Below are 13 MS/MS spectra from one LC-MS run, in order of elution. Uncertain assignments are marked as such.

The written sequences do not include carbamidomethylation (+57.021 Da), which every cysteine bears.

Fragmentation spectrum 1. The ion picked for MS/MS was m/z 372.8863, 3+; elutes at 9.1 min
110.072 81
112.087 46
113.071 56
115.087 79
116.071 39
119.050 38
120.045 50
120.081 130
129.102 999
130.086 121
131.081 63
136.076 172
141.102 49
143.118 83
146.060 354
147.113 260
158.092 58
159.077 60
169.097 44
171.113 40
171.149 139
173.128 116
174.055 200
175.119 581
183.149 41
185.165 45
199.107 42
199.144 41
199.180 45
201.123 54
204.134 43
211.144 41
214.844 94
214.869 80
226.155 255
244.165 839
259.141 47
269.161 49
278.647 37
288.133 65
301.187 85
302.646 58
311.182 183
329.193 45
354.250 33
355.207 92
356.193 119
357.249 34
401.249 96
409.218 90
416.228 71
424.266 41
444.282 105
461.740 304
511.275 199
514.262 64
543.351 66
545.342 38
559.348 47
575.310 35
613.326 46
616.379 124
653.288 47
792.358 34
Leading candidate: GTKPW(kyn)VSLPK
Match confidence: probable, 85%
Alternative assignments: something else, outside chance, 15%
Monoisotopic mass: 1115.6339 Da
Backbone bonds with an ion: 6 of 9
From protein: 40S ribosomal protein S4 (LOC100846406, I1HLR2)
Protein positions: 231-240
Observed mass: 1115.637 Da
Marked peaks:
  129.102 y1-H2O
  130.086 y1-NH3
  131.081 a2
  147.113 y1
  159.077 b2
  226.155 y2-H2O
  244.165 y2
  269.161 b3-H2O
  278.647 b5-H2O^2+
  357.249 y3
  416.228 internal-KPW(kyn)
  444.282 y4
  543.351 y5

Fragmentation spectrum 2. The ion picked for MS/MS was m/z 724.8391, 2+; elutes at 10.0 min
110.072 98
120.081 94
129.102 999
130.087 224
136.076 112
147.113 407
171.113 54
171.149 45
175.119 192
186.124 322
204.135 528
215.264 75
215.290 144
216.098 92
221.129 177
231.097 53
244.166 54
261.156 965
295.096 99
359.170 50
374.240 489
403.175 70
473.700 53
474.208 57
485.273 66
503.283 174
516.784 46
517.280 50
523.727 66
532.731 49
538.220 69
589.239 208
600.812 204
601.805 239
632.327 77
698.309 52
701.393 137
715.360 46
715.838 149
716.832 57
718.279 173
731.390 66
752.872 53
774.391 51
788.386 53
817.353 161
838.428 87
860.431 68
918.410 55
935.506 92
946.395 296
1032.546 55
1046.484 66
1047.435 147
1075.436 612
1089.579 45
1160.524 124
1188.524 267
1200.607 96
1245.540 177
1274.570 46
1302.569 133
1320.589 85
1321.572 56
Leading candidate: KEDTN(deam)EEQLWR
Match confidence: uncertain, 45%
Alternative assignments: something else, uncertain, 55%
Observed mass: 1447.664 Da
Marked peaks:
  175.119 y1
  589.239 b5
  715.838 prec-H2O^2+
  718.279 b6
  731.390 y5
  860.431 y6
  1274.570 b10
  1302.569 y10-H2O
  1320.589 y10

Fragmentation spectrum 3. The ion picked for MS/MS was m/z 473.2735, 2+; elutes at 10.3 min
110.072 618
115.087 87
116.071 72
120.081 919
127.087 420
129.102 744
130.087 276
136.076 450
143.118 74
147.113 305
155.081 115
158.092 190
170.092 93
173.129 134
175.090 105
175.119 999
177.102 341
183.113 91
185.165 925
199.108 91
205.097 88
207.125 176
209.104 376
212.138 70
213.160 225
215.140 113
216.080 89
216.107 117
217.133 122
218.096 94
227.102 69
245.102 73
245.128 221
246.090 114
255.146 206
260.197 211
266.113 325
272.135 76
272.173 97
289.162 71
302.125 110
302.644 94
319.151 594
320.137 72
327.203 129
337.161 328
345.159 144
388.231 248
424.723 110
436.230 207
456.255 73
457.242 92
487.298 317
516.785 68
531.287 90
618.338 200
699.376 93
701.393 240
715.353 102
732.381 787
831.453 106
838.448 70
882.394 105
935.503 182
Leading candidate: LVNMVVNR at M+1
Match confidence: secure, 99%
Monoisotopic mass: 943.5273 Da
Backbone bonds with an ion: 7 of 7
Observed mass: 944.532 Da (M+1 peak)
Marked peaks:
  158.092 y1-NH3
  175.119 y1
  185.165 a2
  213.160 b2
  272.135 y2-NH3
  289.162 y2
  327.203 b3
  345.159 internal-VNM
  388.231 y3
  487.298 y4
  618.338 y5
  715.353 y6-NH3
  732.381 y6
  831.453 y7

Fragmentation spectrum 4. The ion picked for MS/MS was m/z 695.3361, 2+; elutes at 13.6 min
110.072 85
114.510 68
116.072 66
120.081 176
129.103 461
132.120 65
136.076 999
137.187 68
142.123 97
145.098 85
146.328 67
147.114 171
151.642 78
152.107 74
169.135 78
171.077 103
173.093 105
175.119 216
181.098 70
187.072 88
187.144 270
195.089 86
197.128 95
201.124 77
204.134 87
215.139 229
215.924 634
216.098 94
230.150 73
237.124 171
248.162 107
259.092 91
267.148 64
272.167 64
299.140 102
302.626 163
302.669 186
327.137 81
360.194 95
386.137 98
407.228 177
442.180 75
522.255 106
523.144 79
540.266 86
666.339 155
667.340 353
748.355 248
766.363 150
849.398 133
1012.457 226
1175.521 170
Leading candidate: unknown
Observed mass: 1388.658 Da

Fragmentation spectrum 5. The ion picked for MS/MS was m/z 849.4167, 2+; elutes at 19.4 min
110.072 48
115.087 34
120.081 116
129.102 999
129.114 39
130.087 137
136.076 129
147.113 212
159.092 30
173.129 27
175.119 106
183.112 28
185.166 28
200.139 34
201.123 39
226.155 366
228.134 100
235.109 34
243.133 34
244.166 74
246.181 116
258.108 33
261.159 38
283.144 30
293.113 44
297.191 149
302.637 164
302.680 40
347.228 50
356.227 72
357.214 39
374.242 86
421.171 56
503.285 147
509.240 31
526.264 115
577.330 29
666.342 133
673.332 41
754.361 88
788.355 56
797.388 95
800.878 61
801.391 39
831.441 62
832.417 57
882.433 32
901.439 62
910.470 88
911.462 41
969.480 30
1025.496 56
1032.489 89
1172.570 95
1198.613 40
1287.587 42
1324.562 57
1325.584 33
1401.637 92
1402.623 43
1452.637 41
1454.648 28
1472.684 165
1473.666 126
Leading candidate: PKANDFDLMYEQVK
Match confidence: secure, 99%
Monoisotopic mass: 1696.8131 Da
Backbone bonds with an ion: 13 of 13
From protein: Phosphoribulokinase (LOC100837995, I1ICV8)
Protein positions: 130-143
Observed mass: 1696.819 Da
Termini: one end was not made by the enzyme
Marked peaks:
  120.081 imm. F
  129.102 y1-H2O
  130.087 y1-NH3
  136.076 imm. Y
  147.113 y1
  200.139 internal-KA
  226.155 b2
  228.134 internal-QV
  246.181 y2
  258.108 internal-EQ
  293.113 internal-YE
  297.191 b3
  356.227 y3-H2O
  357.214 y3-NH3
  374.242 y3
  421.171 internal-YEQ
  503.285 y4
  509.240 b5-NH3
  526.264 b5
  666.342 y5
  673.332 b6
  788.355 b7
  797.388 y6
  800.878 y13^2+
  901.439 b8
  910.470 y7
  1025.496 y8
  1032.489 b9
  1172.570 y9
  1287.587 y10
  1324.562 b11
  1401.637 y11
  1452.637 b12
  1454.648 y12-H2O
  1472.684 y12

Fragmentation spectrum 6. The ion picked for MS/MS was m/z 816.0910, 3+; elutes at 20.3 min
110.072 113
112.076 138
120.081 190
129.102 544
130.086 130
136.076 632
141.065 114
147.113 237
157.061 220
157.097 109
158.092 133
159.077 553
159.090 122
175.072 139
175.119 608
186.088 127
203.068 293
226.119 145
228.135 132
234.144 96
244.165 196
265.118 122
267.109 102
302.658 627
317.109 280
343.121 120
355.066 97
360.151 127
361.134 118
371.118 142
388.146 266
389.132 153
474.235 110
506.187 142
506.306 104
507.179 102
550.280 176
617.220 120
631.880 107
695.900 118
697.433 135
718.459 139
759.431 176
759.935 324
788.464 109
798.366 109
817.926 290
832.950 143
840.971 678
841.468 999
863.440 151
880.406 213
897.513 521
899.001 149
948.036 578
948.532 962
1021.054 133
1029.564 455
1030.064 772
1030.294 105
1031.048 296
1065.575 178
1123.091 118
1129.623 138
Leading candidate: SDNAYTIYQQHLASRPVNVLR at M+1
Match confidence: uncertain, 50%
Alternative assignments: SDNAYTIYQQ(deam)HLASRPVNVLR, outside chance, 15%; something else, outside chance, 35%
The extra dalton could be deamidation or an isotope peak.
Observed mass: 2445.251 Da (M+1 peak)
Marked peaks, taking the likeliest candidate:
  110.072 imm. H
  136.076 imm. Y
  158.092 y1-NH3
  175.072 a2
  175.119 y1
  203.068 b2
  317.109 b3
  360.151 a4
  371.118 b4-NH3
  388.146 b4
  506.306 y9^2+
  697.433 y6
  759.431 y13^2+
  759.935 y13^2+ isotope
  840.971 y14^2+
  841.468 y14^2+ isotope
  897.513 y15^2+
  948.036 y16^2+
  948.532 y16^2+ isotope
  1021.054 y17-NH3^2+
  1029.564 y17^2+
  1030.064 y17^2+ isotope

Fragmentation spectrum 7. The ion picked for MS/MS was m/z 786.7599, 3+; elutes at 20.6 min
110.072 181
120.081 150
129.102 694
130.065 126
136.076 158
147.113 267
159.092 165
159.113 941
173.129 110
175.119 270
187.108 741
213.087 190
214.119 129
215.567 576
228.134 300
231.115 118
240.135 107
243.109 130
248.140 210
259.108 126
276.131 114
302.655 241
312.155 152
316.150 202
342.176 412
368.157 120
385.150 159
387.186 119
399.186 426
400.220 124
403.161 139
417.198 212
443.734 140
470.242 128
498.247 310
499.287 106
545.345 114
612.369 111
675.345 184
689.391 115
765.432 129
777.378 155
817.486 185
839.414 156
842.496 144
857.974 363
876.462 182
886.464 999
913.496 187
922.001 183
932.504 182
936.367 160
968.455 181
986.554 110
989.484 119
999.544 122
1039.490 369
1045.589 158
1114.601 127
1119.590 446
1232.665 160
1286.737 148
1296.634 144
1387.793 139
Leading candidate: SVETVQGQAATGALLDKSVNTIR
Match confidence: secure, 99%
Monoisotopic mass: 2357.2551 Da
Backbone bonds with an ion: 13 of 22
From protein: transketolase (LOC100837200, I1H1V5)
Protein positions: 68-90
Observed mass: 2357.258 Da
Termini: one end was not made by the enzyme
Marked peaks:
  159.113 a2
  175.119 y1
  187.108 b2
  316.150 b3
  399.186 b4-H2O
  417.198 b4
  498.247 b5-H2O
  689.391 y6
  765.432 y15^2+
  817.486 y7
  857.974 y17^2+
  913.496 y18-NH3^2+
  922.001 y18^2+
  932.504 y8
  1045.589 y9
  1286.737 y12
  1296.634 b14-NH3
  1387.793 y13

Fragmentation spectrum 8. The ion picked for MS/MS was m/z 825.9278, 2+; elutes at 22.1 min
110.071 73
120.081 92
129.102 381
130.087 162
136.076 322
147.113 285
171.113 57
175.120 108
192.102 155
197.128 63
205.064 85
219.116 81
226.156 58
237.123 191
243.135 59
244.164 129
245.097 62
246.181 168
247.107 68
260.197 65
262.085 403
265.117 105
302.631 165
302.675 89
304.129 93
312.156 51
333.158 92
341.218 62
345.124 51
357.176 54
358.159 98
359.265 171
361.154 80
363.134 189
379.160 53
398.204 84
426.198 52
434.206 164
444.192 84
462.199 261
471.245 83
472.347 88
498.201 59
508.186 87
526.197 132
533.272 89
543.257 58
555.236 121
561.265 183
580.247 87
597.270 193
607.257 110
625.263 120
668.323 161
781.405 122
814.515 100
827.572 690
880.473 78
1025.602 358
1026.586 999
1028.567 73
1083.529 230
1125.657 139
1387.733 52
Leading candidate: YTGGM(ox)VPDVN(deam)QIIVK
Match confidence: uncertain, 50%
Alternative assignments: YTGGM(ox)VPDVNQ(deam)IIVK, uncertain, 45%
Same sequence; the site is what is uncertain.
From protein: Sedoheptulose-1,7-bisphosphatase, chloroplastic (LOC100828873, I1HTG2)
Protein positions: 288-302
Observed mass: 1649.841 Da
Marked peaks, taking the likeliest candidate:
  129.102 y1-H2O
  130.087 y1-NH3
  136.076 imm. Y
  147.113 y1
  237.123 a2
  246.181 y2
  247.107 b2-H2O
  262.085 internal-GGM(ox)
  265.117 b2
  304.129 b3-H2O
  312.156 internal-VPD
  357.176 internal-N(deam)QI
  359.265 y3
  361.154 b4-H2O
  363.134 internal-TGGM(ox)
  379.160 b4
  462.199 b5-CH4SO
  472.347 y4
  498.201 a5
  508.186 b5-H2O
  526.197 b5
  561.265 b6-CH4SO
  597.270 a6
  607.257 b6-H2O
  625.263 b6
  668.323 internal-PDVN(deam)QI
  814.515 y7
  1026.586 y9
  1125.657 y10

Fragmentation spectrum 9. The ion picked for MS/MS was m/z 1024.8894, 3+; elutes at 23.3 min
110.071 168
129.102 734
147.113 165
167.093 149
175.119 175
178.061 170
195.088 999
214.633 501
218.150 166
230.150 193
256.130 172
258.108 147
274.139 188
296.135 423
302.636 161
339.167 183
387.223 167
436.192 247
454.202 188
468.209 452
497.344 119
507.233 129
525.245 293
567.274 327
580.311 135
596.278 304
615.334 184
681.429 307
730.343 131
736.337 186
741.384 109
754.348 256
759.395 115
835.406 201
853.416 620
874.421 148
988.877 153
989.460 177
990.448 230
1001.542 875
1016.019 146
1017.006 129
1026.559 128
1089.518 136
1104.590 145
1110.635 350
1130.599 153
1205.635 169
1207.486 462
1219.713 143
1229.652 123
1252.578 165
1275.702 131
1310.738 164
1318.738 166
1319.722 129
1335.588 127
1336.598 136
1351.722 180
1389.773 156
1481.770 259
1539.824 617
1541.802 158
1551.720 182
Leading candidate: GHTSAAASAVPALGLTKPNVVEPPQVNFTAK
Match confidence: secure, 99%
Monoisotopic mass: 3071.6404 Da
Backbone bonds with an ion: 14 of 30
From protein: Cytosol aminopeptidase domain-containing protein (LOC112272028, I1IDF4)
Protein positions: 65-95
Observed mass: 3071.646 Da
Termini: one end was not made by the enzyme
Marked peaks:
  110.071 imm. H
  129.102 y1-H2O
  147.113 y1
  167.093 a2
  195.088 b2
  218.150 y2
  230.150 internal-TK
  296.135 b3
  436.192 b5-H2O
  454.202 b5
  507.233 b6-H2O
  525.245 b6
  580.311 y5
  596.278 b7
  615.334 y11^2+
  736.337 b9-H2O
  754.348 b9
  835.406 b10-H2O
  853.416 b10
  1001.542 y9
  1110.635 y21^2+
  1130.599 y10
  1229.652 y11
  1539.824 y14

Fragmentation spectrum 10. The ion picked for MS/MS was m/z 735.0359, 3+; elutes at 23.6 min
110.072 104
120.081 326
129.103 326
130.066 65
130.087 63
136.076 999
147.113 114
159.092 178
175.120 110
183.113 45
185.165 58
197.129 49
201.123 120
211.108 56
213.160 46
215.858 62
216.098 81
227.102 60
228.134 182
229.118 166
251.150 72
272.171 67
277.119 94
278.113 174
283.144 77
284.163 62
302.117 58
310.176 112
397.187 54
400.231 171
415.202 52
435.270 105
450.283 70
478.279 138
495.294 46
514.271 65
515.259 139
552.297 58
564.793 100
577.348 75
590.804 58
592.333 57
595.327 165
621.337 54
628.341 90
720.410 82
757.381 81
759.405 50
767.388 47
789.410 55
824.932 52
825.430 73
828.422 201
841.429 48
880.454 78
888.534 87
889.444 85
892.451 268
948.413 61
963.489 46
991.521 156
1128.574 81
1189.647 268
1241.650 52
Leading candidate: GGYFEMTNIPPKTVDEIYK at M+1
Match confidence: probable, 90%
Monoisotopic mass: 2201.0715 Da
Backbone bonds with an ion: 8 of 18
From protein: Alanine aminotransferase 2 (BRADI_1g59220v3, A0A2K2DSF5)
Protein positions: 301-319
Observed mass: 2202.086 Da (M+1 peak)
Marked peaks:
  120.081 imm. F
  129.103 y1-H2O
  130.087 y1-NH3
  136.076 imm. Y
  147.113 y1
  278.113 b3
  310.176 y2
  552.297 y4
  595.327 y10^2+
  759.405 y13^2+
  824.932 y14^2+
  825.430 y14^2+ isotope
  880.454 y15-H2O^2+
  889.444 y15^2+
  1189.647 y10

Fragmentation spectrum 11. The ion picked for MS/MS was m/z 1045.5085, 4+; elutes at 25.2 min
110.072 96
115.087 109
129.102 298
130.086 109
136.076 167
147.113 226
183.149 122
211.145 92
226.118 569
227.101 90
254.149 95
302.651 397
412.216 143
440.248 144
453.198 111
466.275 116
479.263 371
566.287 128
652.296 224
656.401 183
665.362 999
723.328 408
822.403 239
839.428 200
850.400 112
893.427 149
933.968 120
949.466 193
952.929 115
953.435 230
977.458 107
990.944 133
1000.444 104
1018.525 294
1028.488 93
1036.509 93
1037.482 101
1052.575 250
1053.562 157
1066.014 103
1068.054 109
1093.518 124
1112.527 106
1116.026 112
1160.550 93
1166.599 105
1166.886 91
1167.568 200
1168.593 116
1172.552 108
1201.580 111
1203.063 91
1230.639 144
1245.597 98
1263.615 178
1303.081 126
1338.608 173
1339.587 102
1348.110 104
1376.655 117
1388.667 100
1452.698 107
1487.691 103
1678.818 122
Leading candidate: IIHEN(deam)GGQVYMDGANMNAQVGLTSPGFIGADVCHLNLHK
Match confidence: uncertain, 50%
Alternative assignments: IIHENGGQ(deam)VYMDGANMNAQVGLTSPGFIGADVCHLNLHK, outside chance, 5%; something else, uncertain, 45%
Same sequence; the site is what is uncertain.
Observed mass: 4178.005 Da
Marked peaks, taking the likeliest candidate:
  110.072 imm. H
  129.102 y1-H2O
  130.086 y1-NH3
  136.076 imm. Y
  147.113 y1
  822.403 a8
  839.428 y15^2+
  850.400 b8
  949.466 b9
  1018.525 y19^2+
  1068.054 y20^2+
  1112.527 b10
  1245.597 y11-H2O
  1263.615 y11

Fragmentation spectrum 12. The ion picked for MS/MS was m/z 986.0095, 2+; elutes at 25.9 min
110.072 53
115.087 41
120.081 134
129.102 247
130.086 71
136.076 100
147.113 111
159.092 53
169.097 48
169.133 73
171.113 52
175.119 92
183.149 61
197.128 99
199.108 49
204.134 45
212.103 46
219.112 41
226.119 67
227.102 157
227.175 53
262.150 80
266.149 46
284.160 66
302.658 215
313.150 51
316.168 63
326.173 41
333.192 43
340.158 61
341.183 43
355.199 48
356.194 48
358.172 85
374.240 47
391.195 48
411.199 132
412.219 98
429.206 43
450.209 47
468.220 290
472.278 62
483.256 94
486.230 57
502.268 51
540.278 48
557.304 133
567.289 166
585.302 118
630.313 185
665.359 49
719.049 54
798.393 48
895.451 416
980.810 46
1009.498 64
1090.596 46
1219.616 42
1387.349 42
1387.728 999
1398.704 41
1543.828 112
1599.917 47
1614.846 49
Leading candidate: AFPVSAFQLNPPAPEGEAK at M+1
Match confidence: probable, 85%
Alternative assignments: something else, outside chance, 15%
Monoisotopic mass: 1968.9945 Da
Backbone bonds with an ion: 8 of 18
Observed mass: 1970.004 Da (M+1 peak)
Marked peaks:
  120.081 imm. F
  129.102 y1-H2O
  130.086 y1-NH3
  147.113 y1
  219.112 b2
  316.168 b3
  502.268 b5
  630.313 y6
  798.393 y8
  895.451 y9
  1009.498 y10

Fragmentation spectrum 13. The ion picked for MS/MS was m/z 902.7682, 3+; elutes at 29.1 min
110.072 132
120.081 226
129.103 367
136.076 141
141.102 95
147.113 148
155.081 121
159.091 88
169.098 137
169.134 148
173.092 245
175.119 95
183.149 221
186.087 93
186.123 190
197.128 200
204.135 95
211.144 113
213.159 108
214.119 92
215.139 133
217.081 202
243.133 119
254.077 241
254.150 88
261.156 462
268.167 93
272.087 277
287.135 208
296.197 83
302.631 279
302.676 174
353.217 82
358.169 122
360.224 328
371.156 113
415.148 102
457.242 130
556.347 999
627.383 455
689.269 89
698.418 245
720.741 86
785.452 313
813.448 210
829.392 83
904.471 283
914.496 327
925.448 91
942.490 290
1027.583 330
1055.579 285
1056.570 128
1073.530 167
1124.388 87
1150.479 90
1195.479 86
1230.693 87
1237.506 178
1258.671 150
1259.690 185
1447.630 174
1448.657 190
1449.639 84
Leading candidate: TDSEGGFESDAVAT(fo)ANVLESAAPVVGGK
Match confidence: outside chance, 15%
Alternative assignments: TDSEGGFES(fo)DAVATANVLESAAPVVGGK, outside chance, 10%; TDSEGGFESDAVATANVLES(fo)AAPVVGGK, outside chance, 10%; something else, favoured, 65%
Same sequence; the site is what is uncertain.
Observed mass: 2705.283 Da
Marked peaks, taking the likeliest candidate:
  120.081 imm. F
  129.103 y1-H2O
  147.113 y1
  186.123 y2-H2O
  204.135 y2
  214.119 internal-VGG
  217.081 b2
  261.156 y3
  268.167 internal-APV
  296.197 internal-PVV
  353.217 internal-PVVG
  360.224 y4
  415.148 b4-H2O
  556.347 y6
  627.383 y7
  698.418 y8
  785.452 y9
  914.496 y10
  942.490 y20^2+
  1027.583 y11
  1195.479 b12

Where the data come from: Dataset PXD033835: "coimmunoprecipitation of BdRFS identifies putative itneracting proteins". The sample was prepared from Brachypodium distachyon. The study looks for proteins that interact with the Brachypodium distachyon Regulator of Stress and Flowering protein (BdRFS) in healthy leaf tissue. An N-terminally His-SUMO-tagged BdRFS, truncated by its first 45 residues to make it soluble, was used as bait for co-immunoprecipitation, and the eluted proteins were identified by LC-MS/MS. Co-IP eluates run briefly on 12.5% SDS-PAGE, excised as single band, reduced, alkylated, in-gel trypsin digested; nanoLC on C18 PepMap 25 cm, 30 min gradient; Q Exactive HF-X top-15 DDA with HCD. Experimental condition: material: leaf; health: healthy; extract: co-immunoprecipitation eluate, in-gel trypsin digest. Digestion of the proteins employed trypsin. MS2 fragmentation method: HCD.